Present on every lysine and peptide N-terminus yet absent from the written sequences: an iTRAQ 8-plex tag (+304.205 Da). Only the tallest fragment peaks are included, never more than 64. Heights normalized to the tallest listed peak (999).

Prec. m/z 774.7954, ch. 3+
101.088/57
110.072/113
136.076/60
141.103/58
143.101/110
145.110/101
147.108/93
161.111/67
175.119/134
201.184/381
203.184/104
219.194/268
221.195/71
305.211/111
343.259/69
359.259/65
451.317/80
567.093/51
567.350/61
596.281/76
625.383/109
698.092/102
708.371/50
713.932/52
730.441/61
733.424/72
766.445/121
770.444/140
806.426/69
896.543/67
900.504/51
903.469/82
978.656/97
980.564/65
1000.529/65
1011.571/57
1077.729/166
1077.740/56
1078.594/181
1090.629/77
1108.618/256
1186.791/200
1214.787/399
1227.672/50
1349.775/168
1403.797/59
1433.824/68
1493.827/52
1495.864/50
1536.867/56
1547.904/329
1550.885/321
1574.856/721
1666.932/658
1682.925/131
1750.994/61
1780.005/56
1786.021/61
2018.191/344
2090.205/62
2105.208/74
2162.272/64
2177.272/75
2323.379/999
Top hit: LKQVHPDTGISSK, 99%
Monoisotopic mass: 2321.3835 Da | Mass error: -8.2 ppm | Share of listed intensity explained: 19% | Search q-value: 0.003 | Precursor neutral mass: 2321.364 Da | Specificity: one end was not made by the enzyme | Stretches of unproven order: L1-Q3, T8-I10
Marked peaks: b5 at 1214.787, y8 at 1108.618, a5 at 1186.791, b4 at 1077.729, H immonium at 110.072, whole tag at 305.211, y3 at 625.383, b3 at 978.656, y1 at 451.317, y6 at 896.543, y7 at 1011.571, b7++ at 713.932, y9-H2O at 1227.672

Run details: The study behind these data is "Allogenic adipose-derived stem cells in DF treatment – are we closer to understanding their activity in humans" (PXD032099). organism=Homo sapiens. The sample: material: wound scraping; clinical group: neuropathic diabetic foot ulcer. Proteolytic enzyme: trypsin. Spectra from Q Exactive. Charge deconvolution was applied to those fragments whose charge was readable.